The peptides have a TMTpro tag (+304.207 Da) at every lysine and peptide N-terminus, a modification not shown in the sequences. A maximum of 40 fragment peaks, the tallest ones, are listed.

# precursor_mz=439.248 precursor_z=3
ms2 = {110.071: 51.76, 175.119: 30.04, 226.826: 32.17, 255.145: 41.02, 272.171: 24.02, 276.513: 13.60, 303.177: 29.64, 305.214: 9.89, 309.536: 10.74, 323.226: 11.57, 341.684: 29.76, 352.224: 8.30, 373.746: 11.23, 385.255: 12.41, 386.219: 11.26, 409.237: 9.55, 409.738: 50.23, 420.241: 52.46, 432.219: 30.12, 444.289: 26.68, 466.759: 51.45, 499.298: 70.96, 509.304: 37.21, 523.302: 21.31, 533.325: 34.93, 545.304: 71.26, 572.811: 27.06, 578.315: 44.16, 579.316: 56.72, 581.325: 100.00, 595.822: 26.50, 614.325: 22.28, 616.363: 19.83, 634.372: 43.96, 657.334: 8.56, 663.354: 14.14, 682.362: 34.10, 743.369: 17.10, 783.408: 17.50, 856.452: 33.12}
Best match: DLTHLEQR (prob. 99%)
Mods: only the fixed ones
Formula: C50[13C]7H95N15[15N]2O18
Matched intensity: 37%
Bonds covered: 7 of 7
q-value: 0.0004
Species: Bdellovibrio bacteriovorus
Observed mass: 1314.722 Da
Identified fragments: 175.12 (y(1)) | 303.18 (y(2)) | 432.22 (y(3)) | 545.30 (y(4)) | 682.36 (y(5)) | 341.68 (y(5)(2+)) | 783.41 (y(6)) | 420.24 (b(1)) | 533.33 (b(2)) | 634.37 (b(3)) | 386.22 (b(4)(2+)) | 616.36 (b(3)-H2O) | 110.07 (immonium H) | 305.21 (tag ion)
Probable second peptide in the scan: RLEDNLPR, charge 3, m/z 439.59; its peaks: 272.17 (y(2)) | 385.26 (y(3)) | 499.30 (y(4)) | 614.33 (y(5)) | 743.37 (y(6)) | 856.45 (y(7))

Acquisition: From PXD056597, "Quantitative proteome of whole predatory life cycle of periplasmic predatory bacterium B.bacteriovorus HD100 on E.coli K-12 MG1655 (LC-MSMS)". Sample from Bdellovibrio bacteriovorus HD100. The protease used was trypsin. The data come from Orbitrap Fusion Lumos.